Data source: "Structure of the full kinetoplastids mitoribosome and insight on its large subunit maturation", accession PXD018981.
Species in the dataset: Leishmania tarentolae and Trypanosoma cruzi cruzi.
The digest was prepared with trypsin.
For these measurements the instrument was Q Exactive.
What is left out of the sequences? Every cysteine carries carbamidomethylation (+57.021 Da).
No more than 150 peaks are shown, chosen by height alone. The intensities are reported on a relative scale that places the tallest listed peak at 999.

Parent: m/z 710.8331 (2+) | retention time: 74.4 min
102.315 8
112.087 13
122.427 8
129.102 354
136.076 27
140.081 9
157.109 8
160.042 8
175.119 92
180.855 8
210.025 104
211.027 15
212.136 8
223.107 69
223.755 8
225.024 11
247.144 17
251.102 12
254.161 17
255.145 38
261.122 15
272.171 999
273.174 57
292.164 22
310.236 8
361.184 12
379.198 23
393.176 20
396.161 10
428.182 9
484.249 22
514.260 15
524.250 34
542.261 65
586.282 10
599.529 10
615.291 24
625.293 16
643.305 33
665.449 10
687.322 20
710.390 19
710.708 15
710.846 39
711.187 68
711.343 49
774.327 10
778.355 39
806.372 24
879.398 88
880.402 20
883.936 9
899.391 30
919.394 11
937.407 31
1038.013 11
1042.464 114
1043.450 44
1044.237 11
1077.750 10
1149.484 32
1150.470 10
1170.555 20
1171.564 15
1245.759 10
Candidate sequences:
- SYKYTYMPDPR	99%
Molecular formula: C65H93N15O19S
Monoisotopic mass: 1419.6493 Da
Precursor error: +1.7 ppm
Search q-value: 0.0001
Precursor neutral mass: 1419.652 Da
Order not fixed by the main ion series: S1-Y2, P8-D9
Matched peaks:
- 112.09: immonium R-17
- 136.08: immonium Y
- 157.11: y1-18
- 175.12: y1
- 223.11: a2
- 251.10: b2
- 254.16: y2-18
- 255.15: y2-17
- 272.17: y2
- 273.17: y2 M+1
- 292.16: internal YK
- 361.18: b3-18
- 379.20: b3
- 428.18: internal YTY
- 484.25: y4
- 524.25: b4-18
- 542.26: b4
- 615.29: y5
- 625.29: b5-18
- 643.31: b5
- 778.36: y6
- 806.37: b6
- 879.40: y7
- 880.40: y7 M+1
- 919.39: b7-18
- 937.41: b7
- 1042.46: y8
- 1149.48: b9
- 1170.56: y9
- 1171.56: y9 M+1